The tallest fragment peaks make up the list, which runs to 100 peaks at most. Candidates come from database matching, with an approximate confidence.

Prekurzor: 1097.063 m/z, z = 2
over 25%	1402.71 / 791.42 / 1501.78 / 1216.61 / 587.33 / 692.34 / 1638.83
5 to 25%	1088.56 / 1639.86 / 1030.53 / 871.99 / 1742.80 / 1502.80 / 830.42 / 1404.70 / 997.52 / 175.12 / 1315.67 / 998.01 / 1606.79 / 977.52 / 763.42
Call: AQGQGLHVSVWTVNEPALMR
ID confidence: secure, 99%
Mods: none
Chemical formula: C96H153N29O28S
Cleavages seen: 10 of 19
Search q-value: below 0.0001
Protein match: Glycerophosphoryl diester phosphodiesterase (ugpQ, Q88KY7)
Precursor neutral mass: 2192.111 Da
Matched peaks: 175.12 is y1+; 587.33 is y5+; 692.34 is b7+; 791.42 is b8+; 830.42 is y7+; 977.52 is b10+; 997.52 is y18++; 1030.53 is y9+; 1088.56 is precursor-NH3++; 1216.61 is y10+; 1315.67 is y11+; 1402.71 is y12+; 1501.78 is y13+; 1606.79 is b15+; 1638.83 is y14+

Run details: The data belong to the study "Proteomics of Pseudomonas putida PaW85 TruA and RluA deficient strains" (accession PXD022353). Derived from Pseudomonas putida KT2440. Sample details: strain: PaW85 (KT2440 isogenic); material: whole cells; genotype: rluA deletion; medium: M9 glucose + casamino acids; time: mid-log phase. Peptides were generated by digestion with trypsin. Measured on LTQ Orbitrap XL.